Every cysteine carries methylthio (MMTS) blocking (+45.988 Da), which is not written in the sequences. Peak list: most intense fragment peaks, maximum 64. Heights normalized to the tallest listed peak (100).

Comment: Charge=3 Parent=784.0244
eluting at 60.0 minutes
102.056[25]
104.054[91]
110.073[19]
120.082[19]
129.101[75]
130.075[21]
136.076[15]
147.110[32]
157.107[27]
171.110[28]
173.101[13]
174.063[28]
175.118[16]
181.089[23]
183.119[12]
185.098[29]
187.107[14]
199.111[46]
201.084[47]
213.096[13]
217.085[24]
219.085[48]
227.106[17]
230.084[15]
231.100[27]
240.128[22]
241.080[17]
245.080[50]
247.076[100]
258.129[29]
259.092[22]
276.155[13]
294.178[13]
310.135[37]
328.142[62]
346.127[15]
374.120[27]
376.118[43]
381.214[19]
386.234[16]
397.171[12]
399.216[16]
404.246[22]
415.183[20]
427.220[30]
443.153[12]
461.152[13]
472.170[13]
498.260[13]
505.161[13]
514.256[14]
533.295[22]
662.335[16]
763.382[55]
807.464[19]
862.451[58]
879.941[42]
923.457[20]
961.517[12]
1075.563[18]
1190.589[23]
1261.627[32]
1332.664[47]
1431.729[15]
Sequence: MDEESPTEVAADNVVTEEKEK
Confidence in the match: 99%
PTMs: none
Calculated monoisotopic mass: 2349.0530 Da
Precursor mass error: -0.7 ppm
Matched intensity: 48%
Measured neutral mass: 2349.051 Da
Residues the ladder does not order: M1-D2, P6-E8, E20-K21
Ion assignments:
102.06 → imm. E
104.05 → imm. M
129.10 → y1-H2O
247.08 → b2
276.16 → y2
346.13 → int(EES)
374.12 → int(DEE)
376.12 → b3
404.25 → y3
415.18 → int(ESPT)
427.22 → int(PTEV)
461.15 → int(DEES)
505.16 → b4
533.30 → y4
662.34 → y5
763.38 → y6
862.45 → y7
879.94 → y16++
923.46 → y17++
961.52 → y8
1075.56 → y9
1190.59 → y10
1261.63 → y11
1332.66 → y12
1431.73 → y13

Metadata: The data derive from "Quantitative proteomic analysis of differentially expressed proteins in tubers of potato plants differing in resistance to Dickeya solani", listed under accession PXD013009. Sample source (organism): Solanum tuberosum. Experimental condition: material: tuber tissue. Protein cleavage by trypsin. Acquisition was done on Q Exactive.